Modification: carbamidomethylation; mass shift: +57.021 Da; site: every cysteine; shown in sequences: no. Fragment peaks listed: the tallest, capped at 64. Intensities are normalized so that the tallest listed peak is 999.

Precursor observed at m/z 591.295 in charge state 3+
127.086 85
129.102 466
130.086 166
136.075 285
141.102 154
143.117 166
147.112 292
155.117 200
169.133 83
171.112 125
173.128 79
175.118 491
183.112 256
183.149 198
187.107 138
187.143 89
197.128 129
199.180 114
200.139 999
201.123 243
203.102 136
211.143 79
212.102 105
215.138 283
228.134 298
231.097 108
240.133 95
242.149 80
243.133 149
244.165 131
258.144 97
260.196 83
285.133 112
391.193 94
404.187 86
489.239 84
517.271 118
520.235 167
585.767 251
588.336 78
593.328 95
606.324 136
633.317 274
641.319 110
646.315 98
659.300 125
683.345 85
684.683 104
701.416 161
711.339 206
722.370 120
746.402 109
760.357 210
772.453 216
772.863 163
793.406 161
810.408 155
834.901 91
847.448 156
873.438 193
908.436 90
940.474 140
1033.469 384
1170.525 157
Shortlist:
- NINLFHCLNELNDR [fairly high, 90%]
PTMs: only the fixed ones
Formula: C75H118N24O24S
Monoisotopic mass: 1770.8472 Da
Explained intensity: 32%
Backbone bonds with an ion: 10 of 13
Measured neutral mass: 1770.863 Da
Order not shown by the fragments: N1-I2, N3-L4, N12-D13
Explained peaks:
- y1, 175.118
- y3, 404.187
- y4, 517.271
- y5, 646.315
- y6, 760.357
- y7, 873.438
- y8, 1033.469
- y9, 1170.525
- y9 2+, 585.767
- y10 2+, 659.300
- y12 2+, 772.863
- b2, 228.134
- a2, 200.139
Looks chimeric with: ELFAEFGELK, 2+, precursor 591.81. Ions: y1 147.112, b2 243.133, y2 260.196, y5 593.328, y6 722.370, y7 793.406, y8 940.474

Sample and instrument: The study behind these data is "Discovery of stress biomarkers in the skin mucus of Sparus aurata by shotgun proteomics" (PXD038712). Origin (species): Sparus aurata. Sample conditions: material: skin mucus; treatment: hypoxia. Protease: trypsin. Tandem mass spectra were obtained on Q Exactive.